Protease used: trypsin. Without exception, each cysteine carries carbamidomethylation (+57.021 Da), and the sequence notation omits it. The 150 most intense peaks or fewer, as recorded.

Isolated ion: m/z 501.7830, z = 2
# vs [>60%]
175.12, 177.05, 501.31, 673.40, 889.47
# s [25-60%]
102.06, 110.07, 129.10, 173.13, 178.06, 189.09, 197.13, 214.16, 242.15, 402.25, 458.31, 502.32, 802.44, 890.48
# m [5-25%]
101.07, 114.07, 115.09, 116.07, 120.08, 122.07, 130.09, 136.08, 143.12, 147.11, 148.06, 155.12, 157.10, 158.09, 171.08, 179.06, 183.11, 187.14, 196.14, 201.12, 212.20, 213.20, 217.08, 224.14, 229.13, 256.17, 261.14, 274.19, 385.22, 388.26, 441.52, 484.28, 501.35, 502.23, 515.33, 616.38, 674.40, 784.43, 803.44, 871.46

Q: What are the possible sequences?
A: LSEGTIQVR
Conf.: 99%

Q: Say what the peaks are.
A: Q immonium = 101.07, E immonium = 102.06, y1-NH3 = 158.09, a2 = 173.13, y1 = 175.12, b2-H2O = 183.11, internal SE-CO = 189.09, b2 = 201.12, internal IQ-CO = 214.16, internal SE = 217.08, internal IQ = 242.15, y2 = 274.19, y3-NH3 = 385.22, y3 = 402.25, y4 = 515.33, y5 = 616.38, y6 = 673.40, y6 isotope = 674.40, y7-H2O = 784.43, y7 = 802.44, y7 isotope = 803.44, y8-H2O = 871.46, y8 = 889.47, y8 isotope = 890.48

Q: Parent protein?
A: Putative protein-lysine deacylase ABHD14B (Abhd14b, Q6DGG1), residues 6 to 14.